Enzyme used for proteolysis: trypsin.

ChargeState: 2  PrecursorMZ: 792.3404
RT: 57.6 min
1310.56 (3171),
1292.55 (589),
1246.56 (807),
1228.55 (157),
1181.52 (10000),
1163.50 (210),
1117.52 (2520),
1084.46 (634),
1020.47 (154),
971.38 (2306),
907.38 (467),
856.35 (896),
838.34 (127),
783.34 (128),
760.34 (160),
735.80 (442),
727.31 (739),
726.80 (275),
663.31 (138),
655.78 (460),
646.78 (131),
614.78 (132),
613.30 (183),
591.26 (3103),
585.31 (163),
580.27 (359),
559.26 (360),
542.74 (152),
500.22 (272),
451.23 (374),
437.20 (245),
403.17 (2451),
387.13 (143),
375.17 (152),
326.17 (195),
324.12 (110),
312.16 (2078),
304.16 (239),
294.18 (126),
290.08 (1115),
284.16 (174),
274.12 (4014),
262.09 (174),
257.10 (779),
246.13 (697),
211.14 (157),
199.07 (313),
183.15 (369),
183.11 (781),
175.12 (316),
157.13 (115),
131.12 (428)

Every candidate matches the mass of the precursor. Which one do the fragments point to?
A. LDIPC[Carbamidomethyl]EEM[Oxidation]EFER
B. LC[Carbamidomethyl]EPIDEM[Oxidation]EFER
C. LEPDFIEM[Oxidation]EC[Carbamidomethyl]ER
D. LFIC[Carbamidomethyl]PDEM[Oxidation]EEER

Option B. Count the b and y ions that match: 7 for A, 18 for B, 3 for C and 3 for D.

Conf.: secure, 99%
What each peak is:
  1181.52 y9
  274.12 b2
  1310.56 y10
  591.26 y9++
  1117.52 y9-CH4SO
  403.17 b3
  971.38 y7
  290.08 C[Carbamidomethyl]E internal
  856.35 y6
  1246.56 y10-CH4SO
  727.31 y5
  246.13 a2
  1084.46 y8
  1292.55 y10-H2O
  907.38 y7-CH4SO
  655.78 y10++
  735.80 y11++
  451.23 y3
  183.15 PI-CO internal
  559.26 y9-CH4SO++
  580.27 y4
  175.12 y1
  726.80 y11-H2O++
  500.22 b4
  304.16 y2
  1163.50 y9-H2O
  326.17 PID internal
  613.30 b5
  262.09 C[Carbamidomethyl]E-CO internal
  585.31 a5
  760.34 prec-CH4SO++
  211.14 PI internal
  1020.47 y8-CH4SO
  542.74 y8++
  375.17 a3
  387.13 C[Carbamidomethyl]EP internal
  663.31 y5-CH4SO
  646.78 y10-H2O++
  783.34 prec-H2O++
  838.34 y6-H2O